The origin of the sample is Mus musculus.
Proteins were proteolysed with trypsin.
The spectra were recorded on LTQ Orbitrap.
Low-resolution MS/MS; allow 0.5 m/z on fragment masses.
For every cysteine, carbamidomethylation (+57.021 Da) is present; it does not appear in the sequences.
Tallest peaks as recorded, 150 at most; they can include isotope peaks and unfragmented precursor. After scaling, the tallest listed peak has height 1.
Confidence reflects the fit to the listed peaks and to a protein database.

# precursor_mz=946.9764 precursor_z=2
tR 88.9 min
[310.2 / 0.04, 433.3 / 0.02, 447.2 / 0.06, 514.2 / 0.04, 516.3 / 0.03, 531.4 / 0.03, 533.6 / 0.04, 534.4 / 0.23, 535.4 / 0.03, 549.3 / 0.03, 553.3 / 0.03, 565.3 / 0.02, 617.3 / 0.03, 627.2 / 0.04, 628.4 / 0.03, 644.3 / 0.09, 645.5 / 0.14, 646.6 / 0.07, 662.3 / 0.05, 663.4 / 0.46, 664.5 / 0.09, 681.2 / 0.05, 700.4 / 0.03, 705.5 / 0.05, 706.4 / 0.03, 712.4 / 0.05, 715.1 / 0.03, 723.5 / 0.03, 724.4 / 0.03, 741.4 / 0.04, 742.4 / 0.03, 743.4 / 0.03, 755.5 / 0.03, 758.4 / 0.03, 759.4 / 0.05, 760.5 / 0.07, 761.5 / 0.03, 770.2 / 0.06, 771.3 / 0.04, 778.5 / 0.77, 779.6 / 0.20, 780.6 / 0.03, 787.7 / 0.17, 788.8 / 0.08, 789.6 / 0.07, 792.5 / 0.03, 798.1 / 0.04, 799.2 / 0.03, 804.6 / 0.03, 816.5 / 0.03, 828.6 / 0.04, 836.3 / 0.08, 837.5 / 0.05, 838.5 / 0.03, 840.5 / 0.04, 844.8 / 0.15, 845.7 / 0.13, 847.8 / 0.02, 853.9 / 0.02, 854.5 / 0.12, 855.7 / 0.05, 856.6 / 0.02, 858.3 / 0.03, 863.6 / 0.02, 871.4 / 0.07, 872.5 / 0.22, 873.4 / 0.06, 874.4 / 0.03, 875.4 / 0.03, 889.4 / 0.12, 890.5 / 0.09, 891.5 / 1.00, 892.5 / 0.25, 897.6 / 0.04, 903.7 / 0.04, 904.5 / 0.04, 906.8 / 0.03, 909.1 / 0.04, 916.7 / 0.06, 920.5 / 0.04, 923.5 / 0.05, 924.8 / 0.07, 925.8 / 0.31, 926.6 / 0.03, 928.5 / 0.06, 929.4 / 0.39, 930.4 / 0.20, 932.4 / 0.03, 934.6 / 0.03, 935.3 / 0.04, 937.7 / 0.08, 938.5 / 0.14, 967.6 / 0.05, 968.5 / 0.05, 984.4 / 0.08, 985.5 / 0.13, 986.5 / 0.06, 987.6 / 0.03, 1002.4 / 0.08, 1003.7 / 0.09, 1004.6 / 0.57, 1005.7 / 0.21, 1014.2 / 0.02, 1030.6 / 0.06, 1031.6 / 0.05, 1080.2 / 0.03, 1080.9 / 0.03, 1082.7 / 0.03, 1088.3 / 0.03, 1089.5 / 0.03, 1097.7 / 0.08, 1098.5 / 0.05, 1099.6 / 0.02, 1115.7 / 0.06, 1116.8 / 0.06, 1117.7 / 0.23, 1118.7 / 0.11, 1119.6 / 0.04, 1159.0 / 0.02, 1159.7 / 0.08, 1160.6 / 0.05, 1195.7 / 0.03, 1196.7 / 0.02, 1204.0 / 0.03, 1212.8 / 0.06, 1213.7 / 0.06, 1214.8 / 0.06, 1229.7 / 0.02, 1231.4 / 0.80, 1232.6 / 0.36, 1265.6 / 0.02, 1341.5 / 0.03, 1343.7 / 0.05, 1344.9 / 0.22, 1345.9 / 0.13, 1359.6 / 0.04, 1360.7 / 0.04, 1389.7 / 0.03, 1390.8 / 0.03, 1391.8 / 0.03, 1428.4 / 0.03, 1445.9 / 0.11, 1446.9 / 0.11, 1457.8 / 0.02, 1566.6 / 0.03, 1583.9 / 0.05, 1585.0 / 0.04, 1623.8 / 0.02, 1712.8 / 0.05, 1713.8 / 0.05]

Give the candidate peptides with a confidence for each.
GFDQTINLILDESHER(+6)
How sure: confident, 99%

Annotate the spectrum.
310.2 [y_2]; 447.2 [y_3]; 516.3 [y_4-H2O]; 531.4 [b_5-H2O]; 534.4 [y_4]; 535.4 [y_4 M+1]; 549.3 [b_5]; 644.3 [b_6-H2O]; 645.5 [b_6-NH3 or y_5-H2O]; 662.3 [b_6]; 663.4 [y_5]; 664.5 [y_5 M+1]; 758.4 [b_7-H2O]; 759.4 [b_7-NH3]; 778.5 [y_6]; 779.6 [y_6 M+1]; 787.7 [y_13++]; 871.4 [b_8-H2O]; 872.5 [b_8-NH3]; 873.4 [b_8-NH3 M+1]; 889.4 [b_8]; 890.5 [b_8 M+1]; 891.5 [y_7]; 892.5 [y_7 M+1]; 985.5 [b_9-NH3]; 1004.6 [y_8]; 1005.7 [y_8 M+1]; 1097.7 [b_10-H2O]; 1115.7 [b_10]; 1117.7 [y_9]; 1118.7 [y_9 M+1]; 1231.4 [y_10]; 1344.9 [y_11]; 1345.9 [y_11 M+1]; 1359.6 [b_12]; 1445.9 [y_12]; 1583.9 [b_14]; 1585.0 [b_14 M+1]; 1712.8 [b_15]; 1713.8 [b_15 M+1]